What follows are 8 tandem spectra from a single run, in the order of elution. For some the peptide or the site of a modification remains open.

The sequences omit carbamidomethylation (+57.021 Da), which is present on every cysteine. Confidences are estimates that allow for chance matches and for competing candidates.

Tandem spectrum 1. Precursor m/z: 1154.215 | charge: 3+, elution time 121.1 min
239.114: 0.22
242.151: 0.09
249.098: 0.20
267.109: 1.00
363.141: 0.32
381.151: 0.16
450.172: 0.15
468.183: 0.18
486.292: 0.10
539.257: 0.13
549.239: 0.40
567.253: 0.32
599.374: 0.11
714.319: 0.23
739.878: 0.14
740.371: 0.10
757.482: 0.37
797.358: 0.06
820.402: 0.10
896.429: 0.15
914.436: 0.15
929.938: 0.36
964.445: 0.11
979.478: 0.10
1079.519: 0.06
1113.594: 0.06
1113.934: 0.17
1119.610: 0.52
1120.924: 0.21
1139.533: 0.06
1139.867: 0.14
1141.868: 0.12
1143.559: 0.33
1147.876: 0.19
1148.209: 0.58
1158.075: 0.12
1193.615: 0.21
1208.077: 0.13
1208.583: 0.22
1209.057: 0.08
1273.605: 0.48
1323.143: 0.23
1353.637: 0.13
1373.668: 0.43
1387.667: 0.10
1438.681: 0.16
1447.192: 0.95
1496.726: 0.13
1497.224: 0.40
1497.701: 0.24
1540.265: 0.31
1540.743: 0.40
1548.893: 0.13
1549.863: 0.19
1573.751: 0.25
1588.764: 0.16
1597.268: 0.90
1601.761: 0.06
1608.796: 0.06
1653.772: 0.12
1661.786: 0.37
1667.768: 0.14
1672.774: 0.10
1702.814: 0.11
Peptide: HENSVFTVMENTLVGYCPVTYTTLNERER isolated at M+1
P(correct): 0.90
Lower-ranked matches: nothing close
What each peak is: a2 239.11, b2-H2O 249.10, b2 267.11, b3-H2O 363.14, b3 381.15, b4-H2O 450.17, b4 468.18, a5 539.26, b5-H2O 549.24, b5 567.25, b6 714.32, y12++ 739.88, b7-H2O 797.36, b8-H2O 896.43, b8 914.44, y15++ 929.94, y16++ 979.48, y19++ 1143.56, precursor-H2O+++ 1147.88, precursor-NH3+++ 1148.21, y20++ 1208.08, y20++ isotope 1208.58, y21++ 1273.61, y22++ 1323.14, y23++ 1373.67, y24-NH3++ 1438.68, y24++ 1447.19, y25++ 1496.73, y25++ isotope 1497.22, y27-NH3++ 1588.76, y27++ 1597.27, b14 1601.76, y28++ 1661.79

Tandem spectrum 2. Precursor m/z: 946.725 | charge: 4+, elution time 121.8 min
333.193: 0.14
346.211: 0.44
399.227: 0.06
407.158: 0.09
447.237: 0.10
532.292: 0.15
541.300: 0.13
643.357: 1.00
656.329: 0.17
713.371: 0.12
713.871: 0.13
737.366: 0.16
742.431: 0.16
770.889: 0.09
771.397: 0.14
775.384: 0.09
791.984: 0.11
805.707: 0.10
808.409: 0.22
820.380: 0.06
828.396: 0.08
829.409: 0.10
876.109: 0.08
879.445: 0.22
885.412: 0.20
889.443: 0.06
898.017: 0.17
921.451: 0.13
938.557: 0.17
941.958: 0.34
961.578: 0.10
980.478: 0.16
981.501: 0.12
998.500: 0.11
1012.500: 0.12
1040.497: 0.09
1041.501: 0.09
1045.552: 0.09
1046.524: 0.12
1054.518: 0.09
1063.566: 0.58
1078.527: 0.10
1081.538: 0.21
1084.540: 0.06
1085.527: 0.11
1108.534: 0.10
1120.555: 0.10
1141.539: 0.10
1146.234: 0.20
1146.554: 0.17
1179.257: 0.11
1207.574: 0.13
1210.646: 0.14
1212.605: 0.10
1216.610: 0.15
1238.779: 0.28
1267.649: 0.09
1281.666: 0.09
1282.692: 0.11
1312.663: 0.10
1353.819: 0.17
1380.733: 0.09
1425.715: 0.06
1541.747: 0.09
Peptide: VFVLADTPGHQTLYDQILNDDGSAFPSHVPVNWK isolated at M+3
P(correct): 0.90
Lower-ranked matches: VFVLADTPGHQ(deam)TLYDQILNDDGSAFPSHVPVNWK isolated at M+2 (confidence 0.05)
Deamidation and a 13C precursor both add about 1 Da.
What each peak is (top candidate): y2 333.19, b3 346.21, VLAD internal 399.23, YDQ internal 407.16, y3 447.24, y9++ 532.29, y5 643.36, y13++ 713.37, y13++ isotope 713.87, y6 742.43, y14++ 770.89, y14++ isotope 771.40, y15++ 828.40, b15++ 829.41, y16++ 885.41, y17++ 941.96, y18++ 998.50, y27+++ 1012.50, y9-H2O 1045.55, y9-NH3 1046.52, y9 1063.57, y29+++ 1084.54, y10 1210.65, y11 1281.67, y13 1425.72

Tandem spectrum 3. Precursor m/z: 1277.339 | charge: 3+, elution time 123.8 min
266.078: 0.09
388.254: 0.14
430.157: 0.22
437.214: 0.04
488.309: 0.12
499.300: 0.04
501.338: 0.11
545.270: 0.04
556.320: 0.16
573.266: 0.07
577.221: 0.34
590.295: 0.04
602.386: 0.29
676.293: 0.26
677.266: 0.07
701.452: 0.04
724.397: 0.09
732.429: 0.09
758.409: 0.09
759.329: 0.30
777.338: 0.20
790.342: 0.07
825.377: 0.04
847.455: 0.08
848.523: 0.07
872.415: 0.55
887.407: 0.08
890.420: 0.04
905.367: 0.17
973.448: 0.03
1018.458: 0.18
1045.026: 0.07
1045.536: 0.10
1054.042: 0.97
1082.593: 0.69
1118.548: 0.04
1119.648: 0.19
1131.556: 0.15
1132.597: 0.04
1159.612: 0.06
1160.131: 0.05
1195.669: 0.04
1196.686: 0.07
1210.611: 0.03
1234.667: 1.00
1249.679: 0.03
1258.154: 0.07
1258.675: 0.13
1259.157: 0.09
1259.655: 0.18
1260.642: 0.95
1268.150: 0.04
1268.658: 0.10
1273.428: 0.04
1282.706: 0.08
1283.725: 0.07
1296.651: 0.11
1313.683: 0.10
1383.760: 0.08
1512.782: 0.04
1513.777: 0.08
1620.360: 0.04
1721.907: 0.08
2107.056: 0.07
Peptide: NSFGLAPASQLNLPTPLPPNQSAETSLPLNTTGPVQR isolated at M+2
P(correct): 0.90
Lower-ranked matches: nothing close
What each peak is: PPNQ internal 437.21, y4 499.30, y5 556.32, b6-NH3 573.27, b6 590.30, y7 758.41, y20-H2O++ 1045.03, y20-NH3++ 1045.54, y20++ 1054.04, y10 1082.59, y11 1195.67, y24++ 1258.15, y12 1282.71, b13-NH3 1296.65, b13 1313.68, y13 1383.76, y14 1512.78, y14 isotope 1513.78, b17 1721.91, y20 2107.06

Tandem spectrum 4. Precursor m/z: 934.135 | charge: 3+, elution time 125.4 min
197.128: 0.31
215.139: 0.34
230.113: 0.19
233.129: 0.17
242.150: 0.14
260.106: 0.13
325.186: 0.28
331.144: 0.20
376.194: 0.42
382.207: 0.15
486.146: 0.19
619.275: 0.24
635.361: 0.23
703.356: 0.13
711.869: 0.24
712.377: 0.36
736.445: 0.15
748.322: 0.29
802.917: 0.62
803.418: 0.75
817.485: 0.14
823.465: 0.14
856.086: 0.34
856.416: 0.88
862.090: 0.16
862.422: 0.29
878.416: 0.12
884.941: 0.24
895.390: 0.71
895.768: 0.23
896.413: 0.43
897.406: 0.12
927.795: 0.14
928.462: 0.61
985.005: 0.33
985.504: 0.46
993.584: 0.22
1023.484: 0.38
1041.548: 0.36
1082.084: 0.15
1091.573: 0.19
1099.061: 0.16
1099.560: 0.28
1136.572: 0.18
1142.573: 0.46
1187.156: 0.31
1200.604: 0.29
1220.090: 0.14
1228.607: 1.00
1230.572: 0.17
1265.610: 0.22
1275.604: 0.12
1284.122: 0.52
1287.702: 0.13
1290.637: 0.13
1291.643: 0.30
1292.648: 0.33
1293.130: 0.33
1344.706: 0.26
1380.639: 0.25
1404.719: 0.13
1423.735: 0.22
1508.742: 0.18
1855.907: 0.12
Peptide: LTQGDSDLLSFLKDEIKFEQDNSR isolated at M+2
P(correct): 0.99
Lower-ranked matches: nothing close
What each peak is: b2-H2O 197.13, b2 215.14, TQ internal 230.11, b3-H2O 325.19, y3 376.19, b4-H2O 382.21, y5 619.28, y6 748.32, y22+++ 862.09, y22+++ isotope 862.42, y14++ 884.94, y7 895.39, y23+++ 895.77, precursor-NH3+++ 927.80, y15++ 928.46, y16++ 985.01, y16++ isotope 985.50, y8 1023.48, y17++ 1041.55, y18++ 1099.06, y18++ isotope 1099.56, y9 1136.57, y19++ 1142.57, y21-NH3++ 1220.09, y21++ 1228.61, y10 1265.61, y22-NH3++ 1284.12, y11 1380.64, y12 1508.74, y15 1855.91

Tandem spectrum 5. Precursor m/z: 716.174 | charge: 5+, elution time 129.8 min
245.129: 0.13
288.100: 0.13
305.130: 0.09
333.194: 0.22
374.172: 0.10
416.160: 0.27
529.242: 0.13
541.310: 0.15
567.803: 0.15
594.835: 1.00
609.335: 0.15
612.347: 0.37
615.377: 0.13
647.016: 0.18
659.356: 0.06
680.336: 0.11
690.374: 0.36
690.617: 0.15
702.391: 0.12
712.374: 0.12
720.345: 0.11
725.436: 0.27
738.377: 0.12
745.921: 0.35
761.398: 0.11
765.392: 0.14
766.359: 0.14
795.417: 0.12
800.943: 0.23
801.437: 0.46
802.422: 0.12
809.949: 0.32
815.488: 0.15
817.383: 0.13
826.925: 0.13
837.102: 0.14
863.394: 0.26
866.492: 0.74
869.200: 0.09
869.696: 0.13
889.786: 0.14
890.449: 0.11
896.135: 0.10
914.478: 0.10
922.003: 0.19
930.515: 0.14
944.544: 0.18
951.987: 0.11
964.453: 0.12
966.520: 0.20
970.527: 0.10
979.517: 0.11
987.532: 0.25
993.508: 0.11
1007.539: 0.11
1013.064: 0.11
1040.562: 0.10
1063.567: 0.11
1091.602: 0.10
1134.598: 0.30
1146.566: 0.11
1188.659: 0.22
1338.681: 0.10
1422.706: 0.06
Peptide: TGIMMHYVDIGHGHPIILLHGFPELWYIWK isolated at M+3
P(correct): 0.90
Lower-ranked matches: nothing close
What each peak is: y2 333.19, y8++ 567.80, y4 609.34, y11++ 738.38, b14-H2O++ 766.36, y5 795.42, b18++ 993.51, y16++ 1013.06, y8 1134.60, y10 1338.68

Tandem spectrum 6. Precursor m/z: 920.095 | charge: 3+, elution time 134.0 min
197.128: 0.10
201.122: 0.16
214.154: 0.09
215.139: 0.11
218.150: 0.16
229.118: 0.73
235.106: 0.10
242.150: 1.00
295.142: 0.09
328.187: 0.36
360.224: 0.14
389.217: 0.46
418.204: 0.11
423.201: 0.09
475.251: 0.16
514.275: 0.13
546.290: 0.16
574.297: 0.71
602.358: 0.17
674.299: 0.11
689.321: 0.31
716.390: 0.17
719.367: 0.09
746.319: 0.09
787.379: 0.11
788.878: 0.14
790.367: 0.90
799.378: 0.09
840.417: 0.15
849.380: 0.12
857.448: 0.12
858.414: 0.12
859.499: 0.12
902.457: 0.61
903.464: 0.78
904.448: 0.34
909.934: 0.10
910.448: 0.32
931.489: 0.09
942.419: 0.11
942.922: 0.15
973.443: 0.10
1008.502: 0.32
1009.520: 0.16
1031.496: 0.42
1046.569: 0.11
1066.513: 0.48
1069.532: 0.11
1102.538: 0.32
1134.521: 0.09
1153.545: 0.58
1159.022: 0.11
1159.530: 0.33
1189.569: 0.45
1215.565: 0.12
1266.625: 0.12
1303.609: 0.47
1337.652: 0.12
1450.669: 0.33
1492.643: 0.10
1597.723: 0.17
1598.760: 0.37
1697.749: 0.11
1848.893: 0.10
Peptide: VEVLYN(deam)GVWGTVCDDFWDIRDAK
P(correct): 0.80
Lower-ranked matches: VEVLYNGVWGTVCDDFWDIRDAK isolated at M+1 (confidence 0.10)
Deamidation and a 13C precursor both add about 1 Da.
What each peak is (top candidate): a2 201.12, y2 218.15, b2 229.12, b3 328.19, y5 602.36, b6 719.37, y14++ 849.38, b8-H2O 857.45, b8-NH3 858.41, y7 903.46, y15++ 942.42, y15++ isotope 942.92, y14 1697.75

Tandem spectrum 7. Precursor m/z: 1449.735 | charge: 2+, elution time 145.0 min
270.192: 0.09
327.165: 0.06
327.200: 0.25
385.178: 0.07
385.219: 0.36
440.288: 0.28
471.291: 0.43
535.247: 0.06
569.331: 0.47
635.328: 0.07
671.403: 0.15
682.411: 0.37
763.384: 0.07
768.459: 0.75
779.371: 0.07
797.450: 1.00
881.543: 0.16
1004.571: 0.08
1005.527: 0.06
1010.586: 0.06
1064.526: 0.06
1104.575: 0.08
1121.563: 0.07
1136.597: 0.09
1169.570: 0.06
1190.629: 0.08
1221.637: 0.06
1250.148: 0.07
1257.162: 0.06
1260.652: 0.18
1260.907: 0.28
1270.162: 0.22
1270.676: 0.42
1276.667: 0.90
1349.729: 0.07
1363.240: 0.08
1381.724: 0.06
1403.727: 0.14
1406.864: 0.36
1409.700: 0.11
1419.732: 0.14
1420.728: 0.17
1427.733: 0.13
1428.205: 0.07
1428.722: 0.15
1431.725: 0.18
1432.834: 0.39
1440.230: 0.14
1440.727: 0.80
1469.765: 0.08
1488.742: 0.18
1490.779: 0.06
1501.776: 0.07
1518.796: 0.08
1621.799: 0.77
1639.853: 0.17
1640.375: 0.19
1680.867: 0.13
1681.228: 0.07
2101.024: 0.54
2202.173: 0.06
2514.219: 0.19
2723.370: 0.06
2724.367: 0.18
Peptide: LRDVAIEPQNCIPDVIVWMISGSER isolated at M+1
P(correct): 0.90
Lower-ranked matches: nothing close
What each peak is: b2 270.19, b3 385.22, y5 535.25, y7 779.37, b7 797.45, b9-NH3 1005.53, y9 1064.53, b10 1136.60, y11 1276.67, a12 1381.72, b12 1409.70, precursor-H2O++ 1440.23, precursor-NH3++ 1440.73, y13 1488.74, b14 1621.80, y18 2101.02, b24 2723.37, b24 isotope 2724.37

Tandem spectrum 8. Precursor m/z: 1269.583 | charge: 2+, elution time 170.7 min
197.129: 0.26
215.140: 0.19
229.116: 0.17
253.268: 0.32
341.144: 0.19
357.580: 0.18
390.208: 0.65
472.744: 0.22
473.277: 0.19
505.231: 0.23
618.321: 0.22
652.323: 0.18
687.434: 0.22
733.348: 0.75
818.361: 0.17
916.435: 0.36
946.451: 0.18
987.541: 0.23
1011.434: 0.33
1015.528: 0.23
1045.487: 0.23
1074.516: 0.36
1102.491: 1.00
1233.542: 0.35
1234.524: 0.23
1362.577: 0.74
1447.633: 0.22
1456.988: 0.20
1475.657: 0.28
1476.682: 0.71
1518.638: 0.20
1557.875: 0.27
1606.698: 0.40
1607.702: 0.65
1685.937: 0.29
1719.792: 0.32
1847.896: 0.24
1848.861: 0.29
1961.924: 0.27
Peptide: TDCSLLQLMLEMGETYQYWR isolated at M+1
P(correct): 0.85
Lower-ranked matches: nothing close
What each peak is: y4 652.32, b7 818.36, y6 916.44, y7 1045.49, y8 1102.49, y9 1233.54, y10 1362.58, y11 1475.66, y12 1606.70, y12 isotope 1607.70, y13 1719.79

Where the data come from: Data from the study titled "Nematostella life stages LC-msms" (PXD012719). The sample was prepared from Nematostella vectensis. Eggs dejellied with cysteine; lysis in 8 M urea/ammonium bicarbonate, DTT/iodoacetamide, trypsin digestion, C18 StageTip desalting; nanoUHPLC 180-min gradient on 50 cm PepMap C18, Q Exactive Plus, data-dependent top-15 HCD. Digestion: trypsin. Fragmentation technique: HCD.